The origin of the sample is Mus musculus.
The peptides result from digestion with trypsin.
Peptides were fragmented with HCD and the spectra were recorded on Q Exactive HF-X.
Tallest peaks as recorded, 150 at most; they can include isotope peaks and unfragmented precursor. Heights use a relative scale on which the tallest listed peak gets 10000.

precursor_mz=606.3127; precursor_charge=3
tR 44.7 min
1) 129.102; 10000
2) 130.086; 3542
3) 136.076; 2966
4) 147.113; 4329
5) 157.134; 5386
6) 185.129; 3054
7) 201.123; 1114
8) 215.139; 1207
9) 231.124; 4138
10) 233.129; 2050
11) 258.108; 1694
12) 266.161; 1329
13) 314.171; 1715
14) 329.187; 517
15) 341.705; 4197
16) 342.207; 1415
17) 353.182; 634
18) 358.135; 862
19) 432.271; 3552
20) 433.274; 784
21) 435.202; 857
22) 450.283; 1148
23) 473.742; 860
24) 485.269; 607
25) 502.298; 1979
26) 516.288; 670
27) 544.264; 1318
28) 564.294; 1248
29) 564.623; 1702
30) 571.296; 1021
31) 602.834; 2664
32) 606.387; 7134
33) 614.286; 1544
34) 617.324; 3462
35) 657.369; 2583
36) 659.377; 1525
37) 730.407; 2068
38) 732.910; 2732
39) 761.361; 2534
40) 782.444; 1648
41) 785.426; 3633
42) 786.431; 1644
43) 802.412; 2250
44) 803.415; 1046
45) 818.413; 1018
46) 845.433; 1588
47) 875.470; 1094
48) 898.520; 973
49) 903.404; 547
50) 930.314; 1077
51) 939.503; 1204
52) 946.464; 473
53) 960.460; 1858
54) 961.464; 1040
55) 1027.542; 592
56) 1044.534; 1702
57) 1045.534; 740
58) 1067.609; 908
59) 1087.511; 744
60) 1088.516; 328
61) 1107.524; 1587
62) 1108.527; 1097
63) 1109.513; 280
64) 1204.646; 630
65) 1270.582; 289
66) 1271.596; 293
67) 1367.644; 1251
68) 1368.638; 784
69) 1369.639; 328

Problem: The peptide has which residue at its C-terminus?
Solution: Lysine [K].

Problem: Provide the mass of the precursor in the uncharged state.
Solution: Computed: 1815.916 Da. Method: (m/z − 1.00728) × 3.

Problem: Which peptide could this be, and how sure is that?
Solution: ALKHPYFDDLDNQIK (firm, 99%)

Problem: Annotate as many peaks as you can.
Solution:
- 147.113: y1
- 502.298: y4
- 617.324: y5
- 730.407: y6
- 845.433: y7
- 960.460: y8
- 1107.524: y9
- 1270.582: y10
- 1367.644: y11
- 185.129: b2
- 450.283: b4
- 1087.511: b9
- 544.264: b9²⁺
- 129.102: y1-H2O
- 130.086: y1-NH3
- 485.269: y4-NH3
- 432.271: b4-H2O
- 157.134: a2
- 358.135: int DNQ
- 136.076: imm. Y
- 433.274: b4-H2O M+1
- 961.464: y8 M+1
- 1088.516: b9 M+1
- 1108.527: y9 M+1
- 1271.596: y10 M+1
- 1368.638: y11 M+1
- 1369.639: y11 M+2